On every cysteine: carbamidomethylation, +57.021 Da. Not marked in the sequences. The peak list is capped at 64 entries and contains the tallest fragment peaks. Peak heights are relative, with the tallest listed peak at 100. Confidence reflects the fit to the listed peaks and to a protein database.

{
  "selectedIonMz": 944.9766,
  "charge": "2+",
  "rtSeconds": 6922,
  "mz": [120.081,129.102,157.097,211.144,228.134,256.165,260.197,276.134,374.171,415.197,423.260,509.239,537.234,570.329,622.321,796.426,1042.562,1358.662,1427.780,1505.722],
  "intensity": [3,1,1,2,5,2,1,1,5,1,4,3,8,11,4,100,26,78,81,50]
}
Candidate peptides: {"GVVQFSNDVFPEFYLK": "secure"}
Modified residues: none
Molecular formula: C91H129N19O25
Precursor mass error: -1.1 ppm
Protein match: Collagen alpha-3(VI) chain (COL6A3, P12111)
Measured neutral mass: 1887.939 Da
Residues whose order the peaks leave open: G1-V2, S6-D8, V9-F10, P11-E12, L15-K16
Assigned peaks:
y(6) 796.426
y(11) 1358.662
y(12) 1505.722
y(8) 1042.562
y(4) 570.329
int(PEFY) 537.234
int(FPE) 374.171
int(VQ) 228.134
y(3) 423.260
imm F 120.081
b(3) 256.165
b(2) 157.097
y(2) 260.197
int(QF) 276.134
a(2) 129.102

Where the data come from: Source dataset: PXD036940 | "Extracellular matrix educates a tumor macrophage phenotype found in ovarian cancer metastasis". Origin (species): Homo sapiens. Decellularized tissue sections; ECM enriched, solubilized in 8 M urea, reduced, alkylated, Lys-C and trypsin digested; label-free nanoUPLC-MS/MS (Orbitrap), Mascot search. Recorded for this sample: clinical group: ovarian cancer metastasis; extract: ECM enrichment, urea solubilization, trypsin digest. Peptides were generated by digestion with trypsin. Acquisition was done on Q Exactive.